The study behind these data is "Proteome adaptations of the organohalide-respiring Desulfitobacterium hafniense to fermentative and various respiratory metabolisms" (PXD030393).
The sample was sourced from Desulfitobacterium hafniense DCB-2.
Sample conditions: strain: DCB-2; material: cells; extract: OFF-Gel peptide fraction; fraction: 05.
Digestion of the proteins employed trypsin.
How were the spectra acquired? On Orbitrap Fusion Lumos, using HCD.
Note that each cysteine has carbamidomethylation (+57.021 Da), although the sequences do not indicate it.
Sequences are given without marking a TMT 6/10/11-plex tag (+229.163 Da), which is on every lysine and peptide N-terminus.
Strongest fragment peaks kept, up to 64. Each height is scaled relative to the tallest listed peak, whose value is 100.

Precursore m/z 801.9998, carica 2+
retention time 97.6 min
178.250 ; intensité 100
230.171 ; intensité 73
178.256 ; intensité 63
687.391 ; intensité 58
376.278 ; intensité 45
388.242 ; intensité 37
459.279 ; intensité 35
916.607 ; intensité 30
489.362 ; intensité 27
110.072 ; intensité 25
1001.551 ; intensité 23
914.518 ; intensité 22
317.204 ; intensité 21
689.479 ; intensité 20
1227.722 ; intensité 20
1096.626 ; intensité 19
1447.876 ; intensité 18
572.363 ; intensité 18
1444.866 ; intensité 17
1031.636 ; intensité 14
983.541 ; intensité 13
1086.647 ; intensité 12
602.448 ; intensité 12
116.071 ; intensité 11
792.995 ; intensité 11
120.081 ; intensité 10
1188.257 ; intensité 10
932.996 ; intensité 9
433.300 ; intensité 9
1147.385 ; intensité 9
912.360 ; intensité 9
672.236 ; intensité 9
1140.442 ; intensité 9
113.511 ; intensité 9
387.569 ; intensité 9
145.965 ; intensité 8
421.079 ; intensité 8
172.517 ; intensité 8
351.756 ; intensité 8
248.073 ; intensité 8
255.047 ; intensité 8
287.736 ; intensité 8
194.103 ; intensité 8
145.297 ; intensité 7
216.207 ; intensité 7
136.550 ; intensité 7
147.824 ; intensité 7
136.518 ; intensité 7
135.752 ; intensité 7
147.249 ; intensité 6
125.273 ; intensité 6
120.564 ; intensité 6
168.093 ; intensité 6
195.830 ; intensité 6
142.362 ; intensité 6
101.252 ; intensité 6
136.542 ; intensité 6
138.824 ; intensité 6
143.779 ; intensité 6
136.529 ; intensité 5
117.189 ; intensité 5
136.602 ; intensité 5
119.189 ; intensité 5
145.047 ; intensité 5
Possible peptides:
1) SAAIDNLSLIK | very high, 99%
PTMs: only the fixed ones | Calculated mass: 1601.9758 Da | Share of listed intensity explained: 48% | Backbone bonds with an ion: 9 of 10 | From protein: Methyl-accepting chemotaxis sensory transducer (Dhaf_3774, B8FRN0) | Position in protein: 161-171 | Precursor neutral mass: 1601.985 Da | Peptide ends: one end was not made by the enzyme | Order not shown by the fragments: N6-L7
Peaks accounted for:
178.250 ; intensité 100 = ?
230.171 ; intensité 73 = whole tag
178.256 ; intensité 63 = ?
687.391 ; intensité 58 = b5+
376.278 ; intensité 45 = y1+
388.242 ; intensité 37 = b2+
459.279 ; intensité 35 = b3+
916.607 ; intensité 30 = y6+
489.362 ; intensité 27 = y2+
110.072 ; intensité 25 = ?
1001.551 ; intensité 23 = b8+
914.518 ; intensité 22 = b7+
317.204 ; intensité 21 = b1+
689.479 ; intensité 20 = y4+
1227.722 ; intensité 20 = b10+
1096.626 ; intensité 19 = b9-H2O+
1447.876 ; intensité 18 = ?
572.363 ; intensité 18 = b4+
1444.866 ; intensité 17 = ?
1031.636 ; intensité 14 = y7+
983.541 ; intensité 13 = b8-H2O+
1086.647 ; intensité 12 = ?
602.448 ; intensité 12 = y3+
116.071 ; intensité 11 = ?
792.995 ; intensité 11 = prec-H2O++
120.081 ; intensité 10 = ?
1188.257 ; intensité 10 = ?
932.996 ; intensité 9 = ?
433.300 ; intensité 9 = ?
1147.385 ; intensité 9 = ?
912.360 ; intensité 9 = ?
672.236 ; intensité 9 = ?
1140.442 ; intensité 9 = ?
113.511 ; intensité 9 = ?
387.569 ; intensité 9 = ?
145.965 ; intensité 8 = ?
421.079 ; intensité 8 = ?
172.517 ; intensité 8 = ?
351.756 ; intensité 8 = ?
248.073 ; intensité 8 = ?
255.047 ; intensité 8 = ?
287.736 ; intensité 8 = ?
194.103 ; intensité 8 = ?
145.297 ; intensité 7 = ?
216.207 ; intensité 7 = ?
136.550 ; intensité 7 = ?
147.824 ; intensité 7 = ?
136.518 ; intensité 7 = ?
135.752 ; intensité 7 = ?
147.249 ; intensité 6 = ?
125.273 ; intensité 6 = ?
120.564 ; intensité 6 = ?
168.093 ; intensité 6 = ?
195.830 ; intensité 6 = ?
142.362 ; intensité 6 = ?
101.252 ; intensité 6 = ?
136.542 ; intensité 6 = ?
138.824 ; intensité 6 = ?
143.779 ; intensité 6 = ?
136.529 ; intensité 5 = ?
117.189 ; intensité 5 = ?
136.602 ; intensité 5 = ?
119.189 ; intensité 5 = ?
145.047 ; intensité 5 = ?